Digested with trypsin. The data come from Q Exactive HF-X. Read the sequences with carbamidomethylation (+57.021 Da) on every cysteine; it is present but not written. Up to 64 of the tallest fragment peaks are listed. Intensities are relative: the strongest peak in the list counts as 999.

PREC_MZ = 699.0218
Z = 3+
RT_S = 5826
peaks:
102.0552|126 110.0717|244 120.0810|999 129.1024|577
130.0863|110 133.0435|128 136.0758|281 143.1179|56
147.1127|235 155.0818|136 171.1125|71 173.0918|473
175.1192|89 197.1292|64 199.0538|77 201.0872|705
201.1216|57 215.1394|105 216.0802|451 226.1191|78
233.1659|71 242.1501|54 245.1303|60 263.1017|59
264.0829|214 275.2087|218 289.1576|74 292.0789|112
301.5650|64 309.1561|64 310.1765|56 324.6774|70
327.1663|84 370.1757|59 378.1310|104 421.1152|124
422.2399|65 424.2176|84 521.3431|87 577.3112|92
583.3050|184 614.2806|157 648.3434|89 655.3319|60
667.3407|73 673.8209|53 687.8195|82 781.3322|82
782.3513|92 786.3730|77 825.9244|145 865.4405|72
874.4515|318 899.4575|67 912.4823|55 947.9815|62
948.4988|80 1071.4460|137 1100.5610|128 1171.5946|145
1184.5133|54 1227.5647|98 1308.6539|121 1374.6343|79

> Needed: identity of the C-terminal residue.
K (lysine).

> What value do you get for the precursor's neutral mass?
Neutral mass = 3 × (m/z − 1.00728) = 2094.044 Da.

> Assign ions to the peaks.
147.1127: y1 | 275.2087: y2 | 521.3431: y4 | 912.4823: y7 | 1100.5610: y9 | 1171.5946: y10 | 1308.6539: y11 | 825.9244: y15²⁺ | 874.4515: y16²⁺ | 583.3050: y16³⁺ | 947.9815: y17²⁺ | 201.0872: b2 | 129.1024: y1-H2O | 130.0863: y1-NH3 | 310.1765: y5-NH3²⁺ | 865.4405: y16-H2O²⁺ | 173.0918: a2 | 155.0818: int(PG) | 197.1292: int(TL-H2O) | 215.1394: int(TL) | 226.1191: int(PGA) | 263.1017: int(DF) | 327.1663: int(PGAT) | 577.3112: int(PGATLH) | 102.0552: Imm-E | 110.0717: Imm-H | 120.0810: Imm-F

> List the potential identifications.
AEFPGATLHASTFEDFVKK, probability 99%